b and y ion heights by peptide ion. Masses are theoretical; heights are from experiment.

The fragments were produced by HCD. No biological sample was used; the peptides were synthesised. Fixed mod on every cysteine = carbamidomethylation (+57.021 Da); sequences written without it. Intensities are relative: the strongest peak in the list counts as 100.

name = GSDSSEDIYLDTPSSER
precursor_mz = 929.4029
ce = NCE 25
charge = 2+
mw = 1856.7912
# mz  Int. [%]  label
1511.69  2  y13
1424.65  6  y12
1295.61  13  y11
1283.53  9  b12
1182.48  9  b11
1180.58  13  y10
1067.50  100  y9
954.37  21  b9
904.44  55  y8
678.22  16  b7
676.33  37  y6
575.28  48  y5
563.19  5  b6
478.23  2  y4
434.15  3  b5
391.19  2  y3
347.12  4  b4
304.16  2  y2
175.12  2  y1

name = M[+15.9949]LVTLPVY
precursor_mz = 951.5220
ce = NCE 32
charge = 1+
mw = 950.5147
# mz  Int. [%]  label
574.33  15  b5
491.29  15  y4
461.24  59  b4
378.20  85  y3
360.20  99  b3
281.15  13  y2
261.13  100  b2

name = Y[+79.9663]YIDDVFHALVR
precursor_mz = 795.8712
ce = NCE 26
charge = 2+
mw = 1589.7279
# mz  Int. [%]  label
1416.62  16  b11
1184.64  62  y10
1133.43  16  b8
1071.56  62  y9
956.53  15  y8
841.50  50  y7
750.24  57  b5
742.44  76  y6
635.21  13  b4
595.37  65  y5
592.82  50  y10++
520.18  20  b3
458.31  38  y4
407.10  100  b2
387.27  15  y3
274.19  20  y2
175.12  57  y1

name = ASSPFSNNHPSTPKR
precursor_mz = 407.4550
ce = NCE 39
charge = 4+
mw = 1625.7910
# mz  Int. [%]  label
936.50  4  y8
822.46  7  y7
685.40  100  y6
642.83  7  y11++
588.35  29  y5
569.29  17  y10++
525.78  4  y9++
501.31  9  y4
468.75  3  y8++
411.73  7  y7++
400.27  21  y3
343.20  14  y6++
303.21  5  y2
200.64  3  y3++
175.12  40  y1
159.08  11  b2

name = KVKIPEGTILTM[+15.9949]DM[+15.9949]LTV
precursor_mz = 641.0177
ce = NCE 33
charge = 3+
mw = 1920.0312
# mz  Int. [%]  label
1180.73  2  b11
1079.68  6  b10
966.60  11  b9
853.51  17  b8
851.96  7  b15++
795.42  29  b14++
721.90  57  b13++
695.45  5  b6
664.39  4  b12++
590.87  17  b11++
540.34  19  b10++
483.80  31  b9++
469.35  34  b4
427.26  19  b8++
356.27  6  b3
348.23  5  b6++
332.22  4  y3
228.17  9  b2
219.13  100  y2
118.09  40  y1

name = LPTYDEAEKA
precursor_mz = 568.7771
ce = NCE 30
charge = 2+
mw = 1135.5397
# mz  Int. [%]  label
1023.46  15  y9
926.41  28  y8
825.36  19  y7
719.32  2  b6
662.30  10  y6
590.28  2  b5
547.27  6  y5
512.24  100  y9++
475.26  1  b4
418.23  4  y4
347.19  3  y3
312.19  4  b3
218.15  10  y2
211.14  11  b2

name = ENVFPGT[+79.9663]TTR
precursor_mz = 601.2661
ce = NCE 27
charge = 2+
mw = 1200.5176
# mz  Int. [%]  label
958.44  8  y8
859.37  23  y7
712.30  100  y6
490.23  4  b4
430.19  8  y7++
356.65  14  y6++
343.16  35  b3
276.17  7  y2
244.09  30  b2
175.12  2  y1

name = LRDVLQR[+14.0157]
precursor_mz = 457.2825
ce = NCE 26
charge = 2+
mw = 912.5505
# mz  Int. [%]  label
725.43  61  b6
644.37  100  y5
597.37  28  b5
529.35  32  y4
484.29  9  b4
430.28  17  y3
400.74  15  y6++
385.22  28  b3
317.19  14  y2
270.19  27  b2
189.13  64  y1